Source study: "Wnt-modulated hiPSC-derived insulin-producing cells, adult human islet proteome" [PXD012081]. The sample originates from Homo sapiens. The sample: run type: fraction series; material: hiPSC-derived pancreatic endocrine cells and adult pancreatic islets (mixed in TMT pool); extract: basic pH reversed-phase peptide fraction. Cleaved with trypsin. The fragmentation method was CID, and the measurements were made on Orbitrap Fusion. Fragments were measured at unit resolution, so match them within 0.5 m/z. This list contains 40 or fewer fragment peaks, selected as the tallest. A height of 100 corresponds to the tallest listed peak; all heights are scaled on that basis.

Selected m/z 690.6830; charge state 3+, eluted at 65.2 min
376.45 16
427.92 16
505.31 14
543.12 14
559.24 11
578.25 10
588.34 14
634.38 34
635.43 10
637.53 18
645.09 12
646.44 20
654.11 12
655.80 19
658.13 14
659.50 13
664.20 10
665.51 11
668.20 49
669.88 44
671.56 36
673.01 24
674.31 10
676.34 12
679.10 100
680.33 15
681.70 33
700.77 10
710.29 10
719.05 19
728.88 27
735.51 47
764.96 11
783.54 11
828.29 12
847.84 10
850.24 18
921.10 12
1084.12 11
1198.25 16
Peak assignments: 376.45 y1 +K[+229.1629], 505.31 y2 +E, 634.38 y3 +E, 735.51 y4 +T, 588.34 b3 +[+229.1629]-DGW, 543.12 b7++, 668.20 b9++ +NH, 719.05 b10++ +T, 783.54 b11++ +E, 847.84 b12++ +E, 659.50 b9-H2O++ or a4, 635.43 y3 13C
Assignment: [+229.1629]-DGWVYYANHTEEK[+229.1629] (confidence 99%)
Chemical formula: C89[13C]8H138N20[15N]2O28; Calculated monoisotopic mass: 2069.0260 Da; Precursor error: +0.6 ppm; Explained intensity: 31%; From protein: WW domain-containing oxidoreductase (WWOX, Q9NZC7); Protein's organism: Homo sapiens; Order not shown by the fragments: D1-W3, V4-A7, N8-H9